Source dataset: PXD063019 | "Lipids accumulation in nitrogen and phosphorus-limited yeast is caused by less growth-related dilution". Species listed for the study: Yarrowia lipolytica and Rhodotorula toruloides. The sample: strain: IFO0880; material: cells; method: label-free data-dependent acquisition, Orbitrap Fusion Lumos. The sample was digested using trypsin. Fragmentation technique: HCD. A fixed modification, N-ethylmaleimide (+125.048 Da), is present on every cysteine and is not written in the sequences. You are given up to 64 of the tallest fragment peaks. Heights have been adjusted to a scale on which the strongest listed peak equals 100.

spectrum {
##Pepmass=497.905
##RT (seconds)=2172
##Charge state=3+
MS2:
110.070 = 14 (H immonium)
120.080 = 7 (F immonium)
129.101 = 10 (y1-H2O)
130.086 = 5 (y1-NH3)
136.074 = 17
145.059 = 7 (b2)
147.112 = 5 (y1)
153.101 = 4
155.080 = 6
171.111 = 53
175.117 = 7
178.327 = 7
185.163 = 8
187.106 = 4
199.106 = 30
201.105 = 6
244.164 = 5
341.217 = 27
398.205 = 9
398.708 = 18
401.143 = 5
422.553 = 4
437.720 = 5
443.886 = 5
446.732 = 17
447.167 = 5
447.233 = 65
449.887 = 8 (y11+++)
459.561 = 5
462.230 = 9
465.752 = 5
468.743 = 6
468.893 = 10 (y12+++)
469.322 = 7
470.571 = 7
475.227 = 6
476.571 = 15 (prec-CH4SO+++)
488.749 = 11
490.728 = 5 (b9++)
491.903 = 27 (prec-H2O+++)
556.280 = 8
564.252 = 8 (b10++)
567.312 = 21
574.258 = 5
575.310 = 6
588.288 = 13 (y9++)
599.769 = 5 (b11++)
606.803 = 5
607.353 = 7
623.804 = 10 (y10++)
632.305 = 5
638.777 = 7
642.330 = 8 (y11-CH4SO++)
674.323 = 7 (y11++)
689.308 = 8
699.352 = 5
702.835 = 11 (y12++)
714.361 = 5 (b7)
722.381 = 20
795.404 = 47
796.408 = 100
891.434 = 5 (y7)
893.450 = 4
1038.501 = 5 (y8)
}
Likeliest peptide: SGTAHFLEHM(ox)AFK
Confidence: 95%
Alternative assignments: nothing close
Calculated mass: 1490.6976 Da
Explained intensity: 24%
Precursor neutral mass: 1490.693 Da